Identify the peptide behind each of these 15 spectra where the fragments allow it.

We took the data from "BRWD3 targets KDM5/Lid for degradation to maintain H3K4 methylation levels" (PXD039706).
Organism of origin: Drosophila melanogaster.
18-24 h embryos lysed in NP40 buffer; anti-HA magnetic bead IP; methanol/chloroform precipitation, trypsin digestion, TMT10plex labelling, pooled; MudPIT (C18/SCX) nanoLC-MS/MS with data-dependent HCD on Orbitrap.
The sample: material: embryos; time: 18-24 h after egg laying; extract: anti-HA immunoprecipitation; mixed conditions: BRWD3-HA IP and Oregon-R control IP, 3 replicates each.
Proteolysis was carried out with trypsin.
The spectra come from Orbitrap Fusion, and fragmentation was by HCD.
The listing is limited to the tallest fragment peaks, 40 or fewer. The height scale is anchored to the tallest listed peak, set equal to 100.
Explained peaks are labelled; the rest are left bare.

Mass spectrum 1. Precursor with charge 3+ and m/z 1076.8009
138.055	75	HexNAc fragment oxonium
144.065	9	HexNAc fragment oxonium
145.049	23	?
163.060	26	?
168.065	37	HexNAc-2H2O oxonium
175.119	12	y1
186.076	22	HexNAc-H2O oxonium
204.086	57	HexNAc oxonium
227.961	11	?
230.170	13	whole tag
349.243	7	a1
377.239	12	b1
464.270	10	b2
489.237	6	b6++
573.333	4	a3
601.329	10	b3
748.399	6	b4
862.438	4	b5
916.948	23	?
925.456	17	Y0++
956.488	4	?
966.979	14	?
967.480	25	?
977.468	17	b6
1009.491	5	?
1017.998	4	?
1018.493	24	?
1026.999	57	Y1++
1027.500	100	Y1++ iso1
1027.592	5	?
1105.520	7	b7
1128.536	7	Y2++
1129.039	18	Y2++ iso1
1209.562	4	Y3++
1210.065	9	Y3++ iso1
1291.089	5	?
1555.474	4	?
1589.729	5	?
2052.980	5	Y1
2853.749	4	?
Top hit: (tmt)-FSHFNDQLN(HexNAc2Hex6)NTQR
Estimated probability: 0.90
Mods: a TMT 6/10/11-plex tag on the N-terminus and an N-glycan of composition HexNAc2Hex6 on N9 | Protein match: Fasciclin-1 (Fas1, P10674) | Residues: 489-501

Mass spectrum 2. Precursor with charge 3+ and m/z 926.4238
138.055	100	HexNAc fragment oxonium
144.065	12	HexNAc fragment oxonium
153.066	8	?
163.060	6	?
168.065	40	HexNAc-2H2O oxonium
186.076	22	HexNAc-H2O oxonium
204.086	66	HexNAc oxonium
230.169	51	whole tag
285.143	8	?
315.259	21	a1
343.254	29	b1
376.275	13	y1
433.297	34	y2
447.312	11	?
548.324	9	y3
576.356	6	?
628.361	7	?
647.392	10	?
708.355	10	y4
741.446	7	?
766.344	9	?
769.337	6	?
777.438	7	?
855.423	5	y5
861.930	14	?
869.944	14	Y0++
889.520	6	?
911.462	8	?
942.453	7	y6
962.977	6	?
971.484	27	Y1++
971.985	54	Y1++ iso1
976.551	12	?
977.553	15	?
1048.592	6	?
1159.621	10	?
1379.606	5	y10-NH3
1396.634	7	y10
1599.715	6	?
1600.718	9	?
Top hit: (tmt)-LPNNESFC(cam)DGK(tmt) carrying about 1038 Da of N-glycan of unsettled composition
Estimated probability: 0.90

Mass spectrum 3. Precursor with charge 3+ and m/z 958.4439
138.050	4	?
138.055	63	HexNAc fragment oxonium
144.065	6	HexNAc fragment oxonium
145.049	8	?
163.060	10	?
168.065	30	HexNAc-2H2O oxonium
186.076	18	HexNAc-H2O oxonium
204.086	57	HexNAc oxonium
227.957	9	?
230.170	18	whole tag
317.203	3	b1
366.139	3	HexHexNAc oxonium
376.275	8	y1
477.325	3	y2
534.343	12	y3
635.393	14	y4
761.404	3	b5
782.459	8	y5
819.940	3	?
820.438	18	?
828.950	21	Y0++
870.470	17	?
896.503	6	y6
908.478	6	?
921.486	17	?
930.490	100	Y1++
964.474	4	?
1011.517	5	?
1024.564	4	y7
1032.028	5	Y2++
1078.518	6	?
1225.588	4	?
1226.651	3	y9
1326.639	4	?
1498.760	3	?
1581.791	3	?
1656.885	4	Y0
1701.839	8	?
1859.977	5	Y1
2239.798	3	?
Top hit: (tmt)-SNTTQNFTGTK(tmt) with an N-glycan of composition HexNAc2Hex5 (+1216.423 Da); the site is not settled
Estimated probability: 0.90

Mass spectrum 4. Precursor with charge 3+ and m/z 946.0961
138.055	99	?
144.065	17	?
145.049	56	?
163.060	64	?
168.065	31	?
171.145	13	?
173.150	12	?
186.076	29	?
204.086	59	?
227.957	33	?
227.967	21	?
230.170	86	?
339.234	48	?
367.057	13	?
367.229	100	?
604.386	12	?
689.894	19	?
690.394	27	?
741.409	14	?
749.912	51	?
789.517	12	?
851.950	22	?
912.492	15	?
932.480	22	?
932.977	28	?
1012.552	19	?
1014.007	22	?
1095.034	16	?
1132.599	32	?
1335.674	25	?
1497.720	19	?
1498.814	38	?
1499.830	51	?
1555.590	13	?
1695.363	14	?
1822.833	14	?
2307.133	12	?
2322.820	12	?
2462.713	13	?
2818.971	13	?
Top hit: no reliable match

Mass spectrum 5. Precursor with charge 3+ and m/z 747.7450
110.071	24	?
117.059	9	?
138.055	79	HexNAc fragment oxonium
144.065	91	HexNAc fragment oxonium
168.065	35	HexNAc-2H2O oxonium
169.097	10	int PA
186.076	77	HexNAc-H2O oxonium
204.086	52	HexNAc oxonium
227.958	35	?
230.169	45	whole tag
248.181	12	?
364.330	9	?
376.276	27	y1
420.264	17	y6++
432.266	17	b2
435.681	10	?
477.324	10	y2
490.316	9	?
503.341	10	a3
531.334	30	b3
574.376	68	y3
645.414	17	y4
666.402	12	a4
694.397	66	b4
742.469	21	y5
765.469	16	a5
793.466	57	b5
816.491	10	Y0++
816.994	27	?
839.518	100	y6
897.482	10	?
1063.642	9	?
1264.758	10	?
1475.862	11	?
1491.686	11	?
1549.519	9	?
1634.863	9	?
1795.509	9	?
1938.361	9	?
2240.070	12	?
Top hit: (tmt)-TTVYVPPAPTK(tmt) plus O-linked sugar of composition HexNAc3 (+609.238 Da), site not determined
Estimated probability: 0.90

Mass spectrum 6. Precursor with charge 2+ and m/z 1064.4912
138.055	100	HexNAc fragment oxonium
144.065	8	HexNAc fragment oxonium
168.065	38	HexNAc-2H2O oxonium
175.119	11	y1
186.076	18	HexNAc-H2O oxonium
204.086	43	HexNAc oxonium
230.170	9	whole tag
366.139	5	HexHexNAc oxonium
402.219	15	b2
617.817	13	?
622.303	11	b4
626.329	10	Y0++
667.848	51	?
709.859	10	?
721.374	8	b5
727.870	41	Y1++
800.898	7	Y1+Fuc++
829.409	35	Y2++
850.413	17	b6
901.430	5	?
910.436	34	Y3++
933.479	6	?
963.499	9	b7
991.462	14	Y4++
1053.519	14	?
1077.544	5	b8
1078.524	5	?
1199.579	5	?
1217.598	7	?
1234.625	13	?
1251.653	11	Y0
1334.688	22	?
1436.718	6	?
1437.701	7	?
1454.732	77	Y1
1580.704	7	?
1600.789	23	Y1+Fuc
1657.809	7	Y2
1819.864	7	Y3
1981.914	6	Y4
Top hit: (tmt)-GDGYVELN(HexNAc2Hex2Fuc1)R
Estimated probability: 0.90
Mods: a TMT 6/10/11-plex tag on the N-terminus and an N-glycan of composition HexNAc2Hex2Fuc1 on N8

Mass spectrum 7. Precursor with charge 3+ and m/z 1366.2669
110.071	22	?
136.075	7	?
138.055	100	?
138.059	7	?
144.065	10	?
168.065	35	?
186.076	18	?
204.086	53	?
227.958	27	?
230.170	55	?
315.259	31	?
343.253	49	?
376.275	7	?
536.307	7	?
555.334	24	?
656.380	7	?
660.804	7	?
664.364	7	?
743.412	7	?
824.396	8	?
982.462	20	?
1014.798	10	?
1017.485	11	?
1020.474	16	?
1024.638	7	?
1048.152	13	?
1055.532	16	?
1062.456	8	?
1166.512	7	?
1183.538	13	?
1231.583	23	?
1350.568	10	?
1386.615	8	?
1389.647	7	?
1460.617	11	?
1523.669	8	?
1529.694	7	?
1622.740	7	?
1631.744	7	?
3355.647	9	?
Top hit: unassigned

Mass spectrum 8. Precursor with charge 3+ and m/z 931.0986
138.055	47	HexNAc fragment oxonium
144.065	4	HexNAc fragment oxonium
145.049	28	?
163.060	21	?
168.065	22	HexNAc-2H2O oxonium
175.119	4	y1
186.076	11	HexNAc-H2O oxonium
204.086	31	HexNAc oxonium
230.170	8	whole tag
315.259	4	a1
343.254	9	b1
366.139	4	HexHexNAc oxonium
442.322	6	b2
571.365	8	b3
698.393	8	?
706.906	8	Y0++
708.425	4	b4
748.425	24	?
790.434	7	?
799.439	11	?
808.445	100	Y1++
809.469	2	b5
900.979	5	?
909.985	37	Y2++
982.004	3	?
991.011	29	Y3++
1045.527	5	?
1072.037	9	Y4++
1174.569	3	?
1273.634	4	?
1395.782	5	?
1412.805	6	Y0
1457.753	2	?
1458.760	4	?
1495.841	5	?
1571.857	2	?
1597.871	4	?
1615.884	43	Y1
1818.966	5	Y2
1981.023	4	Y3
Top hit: (tmt)-LVEHTLN(HexNAc2Hex6)TTR
Estimated probability: 0.90
Mods: a TMT 6/10/11-plex tag on the N-terminus and an N-glycan of composition HexNAc2Hex6 on N7

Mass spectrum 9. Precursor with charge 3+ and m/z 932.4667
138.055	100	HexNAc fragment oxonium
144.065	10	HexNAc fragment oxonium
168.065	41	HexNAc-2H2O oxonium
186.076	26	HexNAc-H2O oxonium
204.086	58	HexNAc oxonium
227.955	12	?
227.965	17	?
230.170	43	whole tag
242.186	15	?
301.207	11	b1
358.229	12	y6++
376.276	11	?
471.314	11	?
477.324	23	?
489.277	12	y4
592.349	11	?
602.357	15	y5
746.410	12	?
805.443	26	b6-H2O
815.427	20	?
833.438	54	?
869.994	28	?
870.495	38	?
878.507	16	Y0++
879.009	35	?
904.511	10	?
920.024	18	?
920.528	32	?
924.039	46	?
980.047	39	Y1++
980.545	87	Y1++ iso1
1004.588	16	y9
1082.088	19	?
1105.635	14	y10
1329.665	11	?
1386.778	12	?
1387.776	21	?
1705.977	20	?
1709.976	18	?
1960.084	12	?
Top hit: (tmt)-AVNHTAAFLIISNR carrying about 1038 Da of N-glycan of unsettled composition, taking the precursor as the M+1 isotope peak
Estimated probability: 0.90

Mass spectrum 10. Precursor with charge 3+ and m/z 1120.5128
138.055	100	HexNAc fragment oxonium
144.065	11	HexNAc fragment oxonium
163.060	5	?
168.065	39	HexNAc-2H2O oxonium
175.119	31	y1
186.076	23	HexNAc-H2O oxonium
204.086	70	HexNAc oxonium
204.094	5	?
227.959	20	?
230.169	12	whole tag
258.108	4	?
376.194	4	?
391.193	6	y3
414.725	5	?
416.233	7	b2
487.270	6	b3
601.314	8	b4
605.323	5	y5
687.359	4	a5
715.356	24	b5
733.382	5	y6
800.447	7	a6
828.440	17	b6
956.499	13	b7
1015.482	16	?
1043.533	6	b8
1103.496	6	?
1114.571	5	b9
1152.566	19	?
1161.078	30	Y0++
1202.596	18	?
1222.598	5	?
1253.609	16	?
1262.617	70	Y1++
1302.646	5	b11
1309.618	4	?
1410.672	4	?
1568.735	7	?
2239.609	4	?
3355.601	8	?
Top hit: (tmt)-GEANNLQSATSATNQTLTDR with an N-glycan of about 1038 Da, composition not settled
Estimated probability: 0.90

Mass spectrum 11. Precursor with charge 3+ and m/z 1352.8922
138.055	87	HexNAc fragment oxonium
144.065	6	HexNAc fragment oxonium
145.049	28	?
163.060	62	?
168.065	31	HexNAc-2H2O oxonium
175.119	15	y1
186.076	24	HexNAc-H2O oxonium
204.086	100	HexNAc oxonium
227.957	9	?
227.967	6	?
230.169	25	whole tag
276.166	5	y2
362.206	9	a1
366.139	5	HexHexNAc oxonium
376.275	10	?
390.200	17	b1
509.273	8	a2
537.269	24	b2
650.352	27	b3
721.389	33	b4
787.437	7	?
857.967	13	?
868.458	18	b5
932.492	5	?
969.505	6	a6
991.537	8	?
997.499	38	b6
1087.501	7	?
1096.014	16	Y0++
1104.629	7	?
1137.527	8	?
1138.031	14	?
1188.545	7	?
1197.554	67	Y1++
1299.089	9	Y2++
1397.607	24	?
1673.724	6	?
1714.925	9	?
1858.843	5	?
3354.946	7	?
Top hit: (tmt)-C(cam)FLAFEPGNC(cam)YNN(HexNAc2Hex9)VTR selected as M+1
Estimated probability: 0.90
Mods: a TMT 6/10/11-plex tag on the N-terminus, carbamidomethylation on C1, carbamidomethylation on C10 and an N-glycan of composition HexNAc2Hex9 on N13 | Protein match: Papilin (Ppn, Q868Z9) | Residues: 2071-2086

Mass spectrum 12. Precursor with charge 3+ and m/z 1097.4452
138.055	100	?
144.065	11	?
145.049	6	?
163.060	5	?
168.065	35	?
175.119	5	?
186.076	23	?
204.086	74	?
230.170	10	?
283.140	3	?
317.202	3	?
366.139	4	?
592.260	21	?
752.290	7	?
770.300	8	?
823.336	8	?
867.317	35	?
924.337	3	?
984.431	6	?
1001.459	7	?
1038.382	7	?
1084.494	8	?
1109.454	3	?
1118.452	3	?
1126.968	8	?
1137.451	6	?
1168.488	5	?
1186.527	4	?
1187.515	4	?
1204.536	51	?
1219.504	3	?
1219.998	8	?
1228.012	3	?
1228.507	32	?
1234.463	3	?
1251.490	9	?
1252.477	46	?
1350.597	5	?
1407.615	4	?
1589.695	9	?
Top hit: no peptide assigned

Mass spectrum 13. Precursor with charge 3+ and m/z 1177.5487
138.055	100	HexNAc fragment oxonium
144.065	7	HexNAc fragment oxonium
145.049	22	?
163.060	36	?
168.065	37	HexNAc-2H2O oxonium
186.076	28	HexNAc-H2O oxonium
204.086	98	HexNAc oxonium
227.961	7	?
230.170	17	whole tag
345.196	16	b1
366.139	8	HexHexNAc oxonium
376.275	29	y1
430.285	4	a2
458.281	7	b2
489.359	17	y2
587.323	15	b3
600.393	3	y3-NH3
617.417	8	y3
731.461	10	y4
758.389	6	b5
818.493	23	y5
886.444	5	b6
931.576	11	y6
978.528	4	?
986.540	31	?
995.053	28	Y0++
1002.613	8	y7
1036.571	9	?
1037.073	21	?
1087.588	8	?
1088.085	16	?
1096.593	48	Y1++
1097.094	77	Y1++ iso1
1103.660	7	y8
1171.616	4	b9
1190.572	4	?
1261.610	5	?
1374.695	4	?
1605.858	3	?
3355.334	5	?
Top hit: (tmt)-DIEGN(HexNAc2Hex7)QTALSNQLK(tmt) selected as M+1
Estimated probability: 0.90
Mods: a TMT 6/10/11-plex tag on the N-terminus, an N-glycan of composition HexNAc2Hex7 on N5 and a TMT 6/10/11-plex tag on K14 | Protein match: LP02603p (Dmel\CG15818, Q9VM16) | Residues: 117-130

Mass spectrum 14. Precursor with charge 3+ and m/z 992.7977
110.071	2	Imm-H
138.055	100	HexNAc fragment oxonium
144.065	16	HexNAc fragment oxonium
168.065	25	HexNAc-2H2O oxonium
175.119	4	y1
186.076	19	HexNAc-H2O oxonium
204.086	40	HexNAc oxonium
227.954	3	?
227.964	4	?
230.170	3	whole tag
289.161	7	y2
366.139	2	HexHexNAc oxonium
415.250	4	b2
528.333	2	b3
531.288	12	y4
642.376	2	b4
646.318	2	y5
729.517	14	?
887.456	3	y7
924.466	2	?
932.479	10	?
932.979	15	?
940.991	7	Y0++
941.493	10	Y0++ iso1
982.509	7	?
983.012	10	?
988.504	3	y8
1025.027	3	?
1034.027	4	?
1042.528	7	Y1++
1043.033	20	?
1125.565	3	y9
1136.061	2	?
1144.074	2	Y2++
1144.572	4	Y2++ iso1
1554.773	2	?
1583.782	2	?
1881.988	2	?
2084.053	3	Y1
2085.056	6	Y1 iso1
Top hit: (tmt)-GQLNN(HexNAc3Hex3)HTLQDLENR
Estimated probability: 0.90
Mods: a TMT 6/10/11-plex tag on the N-terminus and an N-glycan of composition HexNAc3Hex3 on N5

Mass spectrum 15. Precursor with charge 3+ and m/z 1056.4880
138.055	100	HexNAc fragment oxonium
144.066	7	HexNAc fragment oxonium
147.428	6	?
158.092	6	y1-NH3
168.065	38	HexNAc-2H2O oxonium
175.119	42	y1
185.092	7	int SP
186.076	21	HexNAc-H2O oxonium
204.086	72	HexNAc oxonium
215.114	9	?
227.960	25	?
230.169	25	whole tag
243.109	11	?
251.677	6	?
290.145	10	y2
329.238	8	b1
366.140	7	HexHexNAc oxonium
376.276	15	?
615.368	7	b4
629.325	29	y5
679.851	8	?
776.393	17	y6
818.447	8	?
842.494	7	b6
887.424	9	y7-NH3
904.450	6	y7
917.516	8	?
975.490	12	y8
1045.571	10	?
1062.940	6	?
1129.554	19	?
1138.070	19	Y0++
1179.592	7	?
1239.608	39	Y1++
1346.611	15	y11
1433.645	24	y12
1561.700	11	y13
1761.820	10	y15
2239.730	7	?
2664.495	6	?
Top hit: (tmt)-VN(HexNAc2Hex3)ATVQSPNC(cam)AQFPELDR
Estimated probability: 0.90
Mods: a TMT 6/10/11-plex tag on the N-terminus, an N-glycan of composition HexNAc2Hex3 on N2 and carbamidomethylation on C10 | Protein match: Glutactin (Glt, P33438) | Residues: 114-131